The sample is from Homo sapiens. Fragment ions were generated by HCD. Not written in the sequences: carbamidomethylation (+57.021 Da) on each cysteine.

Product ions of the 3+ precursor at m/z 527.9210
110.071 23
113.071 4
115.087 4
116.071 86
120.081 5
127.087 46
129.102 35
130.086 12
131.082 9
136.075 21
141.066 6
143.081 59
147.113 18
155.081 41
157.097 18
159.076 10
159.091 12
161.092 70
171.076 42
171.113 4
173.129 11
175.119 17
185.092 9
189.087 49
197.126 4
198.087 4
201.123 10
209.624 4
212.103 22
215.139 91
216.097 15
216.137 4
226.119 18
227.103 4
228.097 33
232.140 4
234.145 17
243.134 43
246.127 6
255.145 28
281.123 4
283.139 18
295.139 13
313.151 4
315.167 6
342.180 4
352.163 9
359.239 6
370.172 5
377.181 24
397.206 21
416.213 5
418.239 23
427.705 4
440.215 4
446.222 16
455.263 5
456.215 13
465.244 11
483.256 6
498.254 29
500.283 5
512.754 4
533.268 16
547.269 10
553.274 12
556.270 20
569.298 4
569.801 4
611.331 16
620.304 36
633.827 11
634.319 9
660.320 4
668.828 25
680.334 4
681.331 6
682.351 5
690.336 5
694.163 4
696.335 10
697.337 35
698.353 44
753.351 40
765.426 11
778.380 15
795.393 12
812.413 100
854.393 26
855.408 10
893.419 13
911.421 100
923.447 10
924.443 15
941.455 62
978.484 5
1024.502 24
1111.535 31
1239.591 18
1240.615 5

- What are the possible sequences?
  STGPGASLGTGYDRKD (confidence 0.99)

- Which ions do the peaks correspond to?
  136.075 → Y immonium
161.092 → a(2)
171.076 → b(2)-H2O
189.087 → b(2)
198.087 → int GAS-H2O
209.624 → y(3)++
212.103 → int GPG
216.097 → int GAS
226.119 → int PGA
228.097 → b(3)-H2O
283.139 → int GPGA
313.151 → int TGPG
377.181 → y(6)++
418.239 → y(3)
427.705 → y(7)++
446.222 → y(13)+++
456.215 → y(8)++
483.256 → int PGASLG
512.754 → y(9)++
533.268 → y(4)
547.269 → y(10)-H2O++
556.270 → y(10)++
620.304 → y(12)++
660.320 → y(13)-NH3++
668.828 → y(13)++
696.335 → y(5)
697.337 → y(14)++
753.351 → y(6)
854.393 → y(7)
893.419 → y(8)-H2O
911.421 → y(8)
1024.502 → y(9)
1111.535 → y(10)
1239.591 → y(12)